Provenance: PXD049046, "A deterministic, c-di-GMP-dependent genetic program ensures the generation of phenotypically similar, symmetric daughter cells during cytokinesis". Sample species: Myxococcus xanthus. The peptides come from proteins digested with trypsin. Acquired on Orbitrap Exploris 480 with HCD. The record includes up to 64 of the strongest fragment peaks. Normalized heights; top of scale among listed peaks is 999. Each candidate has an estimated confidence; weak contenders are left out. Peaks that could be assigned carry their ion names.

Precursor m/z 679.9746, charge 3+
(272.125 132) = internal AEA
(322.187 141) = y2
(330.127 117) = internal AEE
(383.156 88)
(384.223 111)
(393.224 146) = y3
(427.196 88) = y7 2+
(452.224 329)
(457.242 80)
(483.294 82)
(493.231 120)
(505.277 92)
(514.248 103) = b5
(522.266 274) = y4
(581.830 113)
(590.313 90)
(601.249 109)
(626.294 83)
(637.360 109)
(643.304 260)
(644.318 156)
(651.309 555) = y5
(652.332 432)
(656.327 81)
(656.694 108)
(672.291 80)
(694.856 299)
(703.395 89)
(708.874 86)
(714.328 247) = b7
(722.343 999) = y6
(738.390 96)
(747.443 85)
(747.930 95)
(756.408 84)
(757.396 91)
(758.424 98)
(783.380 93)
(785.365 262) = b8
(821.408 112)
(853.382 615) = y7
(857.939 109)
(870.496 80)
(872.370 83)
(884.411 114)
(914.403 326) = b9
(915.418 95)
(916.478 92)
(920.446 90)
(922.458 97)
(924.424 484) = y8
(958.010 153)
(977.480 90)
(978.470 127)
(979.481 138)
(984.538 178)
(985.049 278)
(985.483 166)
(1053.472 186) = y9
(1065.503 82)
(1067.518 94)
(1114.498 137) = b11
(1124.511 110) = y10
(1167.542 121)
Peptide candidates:
- LAEEAEAAEAEAMAEEAFR, 99%
PTMs: none; Molecular formula: C85H132N22O34S; Calculated mass: 2036.8997 Da; Error: +1.1 ppm; Share of listed intensity explained: 45%; Backbone bonds with an ion: 12 of 18; Measured neutral mass: 2036.902 Da